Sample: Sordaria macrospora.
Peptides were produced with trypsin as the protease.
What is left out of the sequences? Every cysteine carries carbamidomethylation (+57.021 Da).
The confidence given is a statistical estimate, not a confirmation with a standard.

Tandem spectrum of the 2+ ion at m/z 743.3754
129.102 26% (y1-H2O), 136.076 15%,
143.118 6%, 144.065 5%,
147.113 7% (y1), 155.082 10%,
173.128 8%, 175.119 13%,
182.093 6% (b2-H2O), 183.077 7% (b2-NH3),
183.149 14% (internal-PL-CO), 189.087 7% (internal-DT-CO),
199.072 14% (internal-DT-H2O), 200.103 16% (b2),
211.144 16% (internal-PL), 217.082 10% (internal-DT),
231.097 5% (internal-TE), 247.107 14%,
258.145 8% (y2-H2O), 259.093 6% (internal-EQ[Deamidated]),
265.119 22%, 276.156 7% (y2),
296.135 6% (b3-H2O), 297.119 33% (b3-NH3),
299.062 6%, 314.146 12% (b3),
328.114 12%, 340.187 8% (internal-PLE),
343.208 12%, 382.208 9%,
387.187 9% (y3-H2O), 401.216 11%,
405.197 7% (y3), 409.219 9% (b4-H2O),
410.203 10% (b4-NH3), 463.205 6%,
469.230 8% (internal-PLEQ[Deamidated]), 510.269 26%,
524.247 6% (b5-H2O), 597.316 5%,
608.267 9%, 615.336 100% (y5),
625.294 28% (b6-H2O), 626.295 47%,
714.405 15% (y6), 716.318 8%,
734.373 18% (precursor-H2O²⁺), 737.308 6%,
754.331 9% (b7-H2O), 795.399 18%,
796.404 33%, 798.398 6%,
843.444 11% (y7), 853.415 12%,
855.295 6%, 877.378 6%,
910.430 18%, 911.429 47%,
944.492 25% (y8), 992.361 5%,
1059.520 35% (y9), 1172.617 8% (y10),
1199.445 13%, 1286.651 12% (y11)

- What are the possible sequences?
  - QANLDTEVPLEQ[Deamidated]K [confident]

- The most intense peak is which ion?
  The peak at m/z 615.336 is the ion y5, which here means the last 5 residues (PLEQK), charge 1+.

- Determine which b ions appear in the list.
  b2 and b3.